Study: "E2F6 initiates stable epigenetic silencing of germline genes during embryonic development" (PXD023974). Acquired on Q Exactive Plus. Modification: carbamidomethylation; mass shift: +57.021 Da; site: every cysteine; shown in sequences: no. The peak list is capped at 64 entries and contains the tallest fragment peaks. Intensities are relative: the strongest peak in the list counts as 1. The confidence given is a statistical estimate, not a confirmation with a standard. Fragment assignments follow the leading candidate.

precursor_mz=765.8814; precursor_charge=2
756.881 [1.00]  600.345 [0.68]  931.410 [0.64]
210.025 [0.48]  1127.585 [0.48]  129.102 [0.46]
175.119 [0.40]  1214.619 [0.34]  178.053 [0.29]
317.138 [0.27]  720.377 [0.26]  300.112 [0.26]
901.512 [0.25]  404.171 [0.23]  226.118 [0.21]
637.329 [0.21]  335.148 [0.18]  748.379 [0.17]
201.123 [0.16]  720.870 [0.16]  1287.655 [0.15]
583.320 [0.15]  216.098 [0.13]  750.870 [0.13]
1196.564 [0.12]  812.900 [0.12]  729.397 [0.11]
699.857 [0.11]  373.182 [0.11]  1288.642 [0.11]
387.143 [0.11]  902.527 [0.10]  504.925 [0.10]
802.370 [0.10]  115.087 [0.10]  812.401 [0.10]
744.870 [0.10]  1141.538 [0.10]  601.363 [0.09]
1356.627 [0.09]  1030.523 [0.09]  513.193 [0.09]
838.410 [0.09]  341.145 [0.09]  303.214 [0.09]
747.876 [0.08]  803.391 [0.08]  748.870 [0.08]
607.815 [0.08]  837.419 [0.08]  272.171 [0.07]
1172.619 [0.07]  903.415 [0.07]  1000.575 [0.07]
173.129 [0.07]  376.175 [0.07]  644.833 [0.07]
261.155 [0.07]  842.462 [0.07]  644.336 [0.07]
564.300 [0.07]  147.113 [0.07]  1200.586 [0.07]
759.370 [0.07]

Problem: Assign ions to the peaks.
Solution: 175.119 -> y1 +R, 600.345 -> y6, 729.397 -> y7 +E, 842.462 -> y8 +L, 1030.523 -> y10 +GM, 1127.585 -> y11 +P, 564.300 -> y11++, 1214.619 -> y12 +S, 607.815 -> y12++, 317.138 -> b2 +CR, 404.171 -> b3 +S, 802.370 -> b7, 931.410 -> b8 +E, 1141.538 -> b10 +PL, 1356.627 -> b13 +GSA, 373.182 -> y4-NH3, 583.320 -> y6-NH3, 300.112 -> b2-NH3, 387.143 -> b3-NH3, 376.175 -> a3, 903.415 -> a8, 756.881 -> prec-H2O++, 216.098 -> int GSA

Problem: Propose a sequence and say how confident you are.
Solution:
1. CRSPGMLEPLGSAR (confidence 0.99)